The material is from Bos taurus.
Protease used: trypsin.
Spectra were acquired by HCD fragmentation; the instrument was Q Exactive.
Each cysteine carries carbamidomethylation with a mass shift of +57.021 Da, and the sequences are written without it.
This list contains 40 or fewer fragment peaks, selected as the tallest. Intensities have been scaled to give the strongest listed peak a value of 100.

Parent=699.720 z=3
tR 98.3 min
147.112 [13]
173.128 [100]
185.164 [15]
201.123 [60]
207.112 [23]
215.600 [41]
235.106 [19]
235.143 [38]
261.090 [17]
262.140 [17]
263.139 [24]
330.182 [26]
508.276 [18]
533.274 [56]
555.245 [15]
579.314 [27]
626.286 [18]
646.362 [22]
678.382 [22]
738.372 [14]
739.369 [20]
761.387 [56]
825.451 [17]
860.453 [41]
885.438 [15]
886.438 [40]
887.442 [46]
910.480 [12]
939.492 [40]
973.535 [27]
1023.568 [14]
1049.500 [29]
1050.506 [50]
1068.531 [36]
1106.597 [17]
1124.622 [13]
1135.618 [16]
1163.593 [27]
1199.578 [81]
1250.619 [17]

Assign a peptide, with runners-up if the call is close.
VYSPHVLNLTLVDLPGMTK
ID confidence: secure

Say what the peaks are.
147.112 = y1; 235.143 = a2; 263.139 = b2; 533.274 = y5; 646.362 = y6; 761.387 = y7; 860.453 = y8; 910.480 = b8; 973.535 = y9; 1023.568 = b9; 1106.597 = b10-H2O; 1124.622 = b10
Probable second peptide in the scan: TVMENFVAFVDK (2+), giving 201.123 = b2; 262.140 = y2; 508.276 = y4; 579.314 = y5; 678.382 = y6; 825.451 = y7; 939.492 = y8; 1068.531 = y9; 1199.578 = y10